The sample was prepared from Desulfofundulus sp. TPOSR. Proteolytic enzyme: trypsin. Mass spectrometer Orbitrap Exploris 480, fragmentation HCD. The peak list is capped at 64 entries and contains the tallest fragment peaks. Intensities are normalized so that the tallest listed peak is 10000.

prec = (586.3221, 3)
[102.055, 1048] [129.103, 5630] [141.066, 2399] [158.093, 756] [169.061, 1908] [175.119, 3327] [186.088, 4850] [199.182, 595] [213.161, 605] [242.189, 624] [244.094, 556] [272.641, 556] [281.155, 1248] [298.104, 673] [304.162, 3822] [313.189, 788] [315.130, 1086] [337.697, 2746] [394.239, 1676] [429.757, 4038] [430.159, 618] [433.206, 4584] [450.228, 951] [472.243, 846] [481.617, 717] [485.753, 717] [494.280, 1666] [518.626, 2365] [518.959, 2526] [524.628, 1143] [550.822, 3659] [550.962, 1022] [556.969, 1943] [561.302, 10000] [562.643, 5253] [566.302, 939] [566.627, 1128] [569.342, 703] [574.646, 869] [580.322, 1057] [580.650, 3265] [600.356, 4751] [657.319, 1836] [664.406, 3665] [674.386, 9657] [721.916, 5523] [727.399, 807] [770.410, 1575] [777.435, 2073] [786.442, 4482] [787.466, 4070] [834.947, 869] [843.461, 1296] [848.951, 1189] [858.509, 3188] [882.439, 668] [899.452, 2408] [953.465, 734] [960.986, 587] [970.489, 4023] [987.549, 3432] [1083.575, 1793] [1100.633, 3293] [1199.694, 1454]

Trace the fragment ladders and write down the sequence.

The precursor at m/z 586.3221 with charge 3+ has a neutral mass of 1755.944 Da.

Beginning at water plus a proton (19.018), read the y ions from the C-terminus:
y1 175.119: +156.101 = R
y2 304.162: +129.043 = E
y3 433.206: +129.044 = E
y4 561.302: +128.096 = K
y5 674.386: +113.084 = L/I
y6 787.466: +113.080 = L/I
y7 858.509: +71.043 = A
y8 987.549: +129.040 = E
y9 1100.633: +113.084 = L/I
y10 1199.694: +99.061 = V
Final y -> MH+: 557.26 = unidentified residues

The b ions, taken from the N-terminus, build up from a proton (1.007):
b2 186.088: +185.081 = possibly A + N, or G + Q (order not shown)
b3 315.130: +129.042 = E
b4 430.159: +115.029 = D
b6 657.319: +227.160 = possibly K + V (order not shown)
b7 770.410: +113.091 = L/I
b8 899.452: +129.042 = E
b9 970.489: +71.037 = A
b10 1083.575: +113.086 = L/I

b 430.159 plus y 1199.694 differs from the neutral mass plus two protons by 128.11 = K

Reading, N- to C-terminus: [185.081]EDKVLEALLKEER (unresolved stretches are given as masses). L stands for leucine or isoleucine, which have the same mass.

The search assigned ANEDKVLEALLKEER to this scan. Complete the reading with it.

Gap 185.081 -> AN (185.080)
The peptide's calculated mass is 1755.937 Da.

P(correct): 99%
Peak annotations: 102.055 [immonium E], 158.093 [a2], 169.061 [b2-17], 175.119 [y1], 186.088 [b2], 213.161 [int(VL)], 242.189 [int(LK)], 244.094 [int(NE)], 272.641 [y4-17^2], 281.155 [y4^2], 298.104 [b3-17], 304.162 [y2], 315.130 [b3], 337.697 [y5^2], 394.239 [y6^2], 429.757 [y7^2], 430.159 [b4], 433.206 [y3], 450.228 [b8^2], 472.243 [int(EDKV)], 481.617 [y12^3], 485.753 [b9^2], 494.280 [y8^2], 524.628 [y13^3], 550.822 [y9^2], 561.302 [y4], 562.643 [y14^3], 580.322 [precursor-18^3], 580.650 [precursor-17^3], 600.356 [y10^2], 657.319 [b6], 664.406 [y11^2], 674.386 [y5], 721.916 [y12^2], 727.399 [b13^2], 770.410 [b7], 777.435 [y13-18^2], 786.442 [y13^2], 787.466 [y6], 834.947 [y14-17^2], 843.461 [y14^2], 858.509 [y7], 899.452 [b8], 953.465 [b9-17], 970.489 [b9], 987.549 [y8], 1083.575 [b10], 1100.633 [y9], 1199.694 [y10]